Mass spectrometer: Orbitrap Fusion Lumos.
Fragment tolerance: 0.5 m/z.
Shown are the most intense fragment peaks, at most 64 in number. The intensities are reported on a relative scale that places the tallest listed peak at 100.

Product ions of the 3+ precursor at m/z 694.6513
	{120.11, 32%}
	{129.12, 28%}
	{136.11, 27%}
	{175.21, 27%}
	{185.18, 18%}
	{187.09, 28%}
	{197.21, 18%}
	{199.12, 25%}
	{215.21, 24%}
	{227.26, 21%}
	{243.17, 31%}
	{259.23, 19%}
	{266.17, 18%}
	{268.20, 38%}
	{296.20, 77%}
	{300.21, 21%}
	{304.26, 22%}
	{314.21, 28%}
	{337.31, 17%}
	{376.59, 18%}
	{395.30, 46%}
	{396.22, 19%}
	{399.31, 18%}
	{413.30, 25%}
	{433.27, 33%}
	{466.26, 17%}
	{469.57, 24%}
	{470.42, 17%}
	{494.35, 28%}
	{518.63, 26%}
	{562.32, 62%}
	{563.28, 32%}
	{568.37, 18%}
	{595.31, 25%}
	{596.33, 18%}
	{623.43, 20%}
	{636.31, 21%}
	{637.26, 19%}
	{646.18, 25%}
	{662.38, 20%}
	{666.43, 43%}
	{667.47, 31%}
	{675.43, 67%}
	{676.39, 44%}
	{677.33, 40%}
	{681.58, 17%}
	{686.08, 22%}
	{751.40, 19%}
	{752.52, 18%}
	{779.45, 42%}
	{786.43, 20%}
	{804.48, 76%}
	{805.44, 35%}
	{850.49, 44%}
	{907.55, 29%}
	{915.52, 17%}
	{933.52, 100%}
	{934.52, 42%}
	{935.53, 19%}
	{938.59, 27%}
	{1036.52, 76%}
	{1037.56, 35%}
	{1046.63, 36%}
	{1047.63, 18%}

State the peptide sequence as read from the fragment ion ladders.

The neutral mass calculated from the precursor m/z 694.6513 and charge 3+ is 2080.932 Da.

Beginning at water plus a proton (19.018), read the y ions from the C-terminus:
y1 175.21: +156.19 = R
y2 304.26: +129.05 = E
y3 433.27: +129.01 = E
y4 562.32: +129.05 = E
y5 675.43: +113.11 = L/I
y6 804.48: +129.05 = E
y7 933.52: +129.04 = E
y8 1046.63: +113.11 = L/I
MH+ minus the last y ion: 1035.31 = an open gap

From the N-terminus, the b series, with one proton (1.007) as its origin:
b? 494.35: +493.34 = an open gap
b? 666.43: +172.08 = a gap, perhaps A + T, or D + G
b? 779.45: +113.02 = L/I
b? 850.49: +71.04 = A
b? 907.55: +57.06 = G
b? 1036.52: +128.97 = E

Together the steps give {493.34}{172.08}LAGELEELEEER, with each open stretch written as its mass. Each L may be isoleucine.

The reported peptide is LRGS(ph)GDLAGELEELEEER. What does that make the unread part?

LRGS(ph) weighs 493.205, for the gap of 493.34.
GD weighs 172.048, for the gap of 172.08.
Peptide mass: 2080.931 Da (calculated).

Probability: 99%
Fragment matches: y1 (175.21), y2 (304.26), y3 (433.27), y4 (562.32), y5 (675.43), y6 (804.48), y7 (933.52), y8 (1046.63), b4 (494.35), b6 (666.43), b7 (779.45), b8 (850.49), b9 (907.55), b10 (1036.52), y7-H2O (915.52), b5-H3PO4(2+) (227.26), b6-H3PO4 (568.37), b10-H3PO4 (938.59), a7 (751.40), p-H3PO4(3+) (662.38), y6 iso1 (805.44), y7 iso1 (934.52), b10 iso1 (1037.56), y8 iso1 (1047.63)